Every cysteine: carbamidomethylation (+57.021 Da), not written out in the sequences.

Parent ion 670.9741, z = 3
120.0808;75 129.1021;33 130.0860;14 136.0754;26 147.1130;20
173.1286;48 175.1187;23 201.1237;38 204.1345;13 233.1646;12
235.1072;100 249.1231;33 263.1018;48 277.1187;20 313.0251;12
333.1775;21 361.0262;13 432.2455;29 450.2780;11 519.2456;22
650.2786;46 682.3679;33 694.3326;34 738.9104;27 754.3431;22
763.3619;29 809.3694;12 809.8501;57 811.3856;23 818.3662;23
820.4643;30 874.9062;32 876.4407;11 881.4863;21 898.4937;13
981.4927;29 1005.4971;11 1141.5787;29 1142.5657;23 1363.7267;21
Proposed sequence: DFIQEMEHGIYTDVGEK [firm, 99%]
Modified residues: none | Chemical formula: C88H131N21O31S | Calculated mass: 2009.9041 Da | Error: -1.8 ppm | Bonds covered: 8 of 16 | Source protein: Antigen peptide transporter 2 (TAP2, Q03519) | Location: 587-603 | Precursor neutral mass: 2009.900 Da | Residues the ladder does not order: D1-F2, E5-H8, G9-I10, Y11-D13, G15-E16
Marked peaks:
147.1130,y1
333.1775,y3
432.2455,y4
811.3856,y7
981.4927,y9
754.3431,y13^2
818.3662,y14^2
874.9062,y15^2
263.1018,b2
129.1021,y1-H2O
130.0860,y1-NH3
809.3694,y14-H2O^2
809.8501,y14-NH3^2
235.1072,a2
120.0808,F immonium
136.0754,Y immonium

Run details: The origin of the sample is Homo sapiens. The data were collected using HCD fragmentation.